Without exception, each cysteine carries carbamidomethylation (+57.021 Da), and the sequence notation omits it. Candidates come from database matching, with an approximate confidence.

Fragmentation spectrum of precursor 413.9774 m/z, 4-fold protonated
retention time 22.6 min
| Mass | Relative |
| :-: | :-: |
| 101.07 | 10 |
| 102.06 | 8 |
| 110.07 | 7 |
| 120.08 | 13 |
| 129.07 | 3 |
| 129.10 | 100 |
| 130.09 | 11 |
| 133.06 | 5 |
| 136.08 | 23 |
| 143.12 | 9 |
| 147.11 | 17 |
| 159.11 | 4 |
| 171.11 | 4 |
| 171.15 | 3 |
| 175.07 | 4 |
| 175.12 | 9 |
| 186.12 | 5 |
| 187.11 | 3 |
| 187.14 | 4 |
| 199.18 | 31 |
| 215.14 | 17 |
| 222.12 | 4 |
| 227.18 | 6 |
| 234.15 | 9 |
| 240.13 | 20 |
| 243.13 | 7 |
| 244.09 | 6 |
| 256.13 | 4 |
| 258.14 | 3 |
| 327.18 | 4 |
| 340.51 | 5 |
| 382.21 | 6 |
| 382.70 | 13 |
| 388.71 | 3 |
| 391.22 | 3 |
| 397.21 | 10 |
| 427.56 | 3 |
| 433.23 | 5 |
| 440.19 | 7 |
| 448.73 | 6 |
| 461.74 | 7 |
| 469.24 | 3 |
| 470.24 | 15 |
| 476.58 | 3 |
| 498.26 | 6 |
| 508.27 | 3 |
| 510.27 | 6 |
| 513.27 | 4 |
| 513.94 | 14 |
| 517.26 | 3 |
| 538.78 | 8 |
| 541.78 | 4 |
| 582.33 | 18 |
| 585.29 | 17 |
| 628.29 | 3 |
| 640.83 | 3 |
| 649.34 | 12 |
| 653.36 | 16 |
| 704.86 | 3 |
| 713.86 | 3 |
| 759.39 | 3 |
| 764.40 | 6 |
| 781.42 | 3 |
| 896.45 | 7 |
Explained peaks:
y1 +K	147.11
y2 +S	234.15
y3 +Y	397.21
y5 +GK	582.33
y6 +A	653.36
y6^2	327.18
y7 +Q	781.42
y7^2	391.22
y8 +D	896.45
y8^2	448.73
y9^2 +V	498.26
y10^2 +S	541.78
y11^2 +S	585.29
y12^2 +K	649.34
y12^3	433.23
y13^2 +E	713.86
y14^3 +L	513.94
b2 +LL	227.18
y1-H2O	129.10
y1-NH3	130.09
y7-NH3	764.40
y7-H2O^2	382.21
y7-NH3^2	382.70
y12-NH3^2	640.83
y13-H2O^2	704.86
a2	199.18
int. AG	129.07
int. SV-CO	159.11
int. SS	175.07
int. GK	186.12
int. SV	187.11
int. LE-CO	215.14
int. EK-H2O	240.13
int. LE	243.13
int. DQ	244.09
int. EK	258.14
immonium Q	101.07
immonium E	102.06
immonium Y	136.08
Top candidate: LLEKSSVDQAGKYSK [secure, 99%]
Formula: C72H121N19O25
Precursor error: +1.4 ppm
Protein match: U3 small nucleolar ribonucleoprotein protein MPP10 (MPHOSPH10, O00566)
Position in protein: 598-612
Species: Homo sapiens
Neutral mass: 1651.880 Da

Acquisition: The sample was sourced from Homo sapiens. Experimental condition: strain: K562; material: nuclear fraction; extract: total protein; method: nanoLC-MS/MS Q Exactive Plus, data-dependent. Peptides were generated by digestion with trypsin. These are HCD spectra.